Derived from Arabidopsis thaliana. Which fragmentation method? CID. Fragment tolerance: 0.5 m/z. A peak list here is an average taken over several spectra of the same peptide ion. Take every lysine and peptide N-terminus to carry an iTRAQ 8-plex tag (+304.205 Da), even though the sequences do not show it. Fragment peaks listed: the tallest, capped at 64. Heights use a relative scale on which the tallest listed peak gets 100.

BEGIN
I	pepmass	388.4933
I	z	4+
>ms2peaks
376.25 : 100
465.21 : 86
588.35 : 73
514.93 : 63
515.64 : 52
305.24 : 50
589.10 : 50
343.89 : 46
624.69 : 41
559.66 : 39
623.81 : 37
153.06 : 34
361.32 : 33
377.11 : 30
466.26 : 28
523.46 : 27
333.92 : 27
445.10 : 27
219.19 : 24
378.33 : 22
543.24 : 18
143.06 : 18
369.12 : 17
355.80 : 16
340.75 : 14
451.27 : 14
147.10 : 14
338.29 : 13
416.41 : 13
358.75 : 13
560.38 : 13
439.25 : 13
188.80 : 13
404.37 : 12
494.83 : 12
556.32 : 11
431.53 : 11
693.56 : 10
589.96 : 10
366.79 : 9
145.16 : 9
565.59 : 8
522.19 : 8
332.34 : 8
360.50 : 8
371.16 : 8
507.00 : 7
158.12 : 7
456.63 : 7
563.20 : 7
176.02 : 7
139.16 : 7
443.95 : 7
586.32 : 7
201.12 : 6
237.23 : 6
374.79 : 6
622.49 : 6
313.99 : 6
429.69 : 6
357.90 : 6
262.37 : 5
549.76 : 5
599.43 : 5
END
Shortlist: {"AFVVHELK": "90%"}
Molecular formula: C59[13C]14H119N17[15N]2O17; Monoisotopic mass: 1549.9442 Da; Intensity explained: 38%; Bonds covered: 6 of 7; Protein: Superoxide dismutase [Cu-Zn] 2, chloroplastic (CSD2, O78310); Protein's organism: Arabidopsis thaliana
Fragment assignments: y6+++ at 343.89 | b4++ at 361.32 | b1 at 376.25 | b1 M+1 at 377.11 | b5++ at 429.69 | y1 at 451.27 | y5++ at 465.21 | y6++ at 514.93 | b2 at 523.46 | y7++ at 588.35 | b3 at 622.49 | y3 at 693.56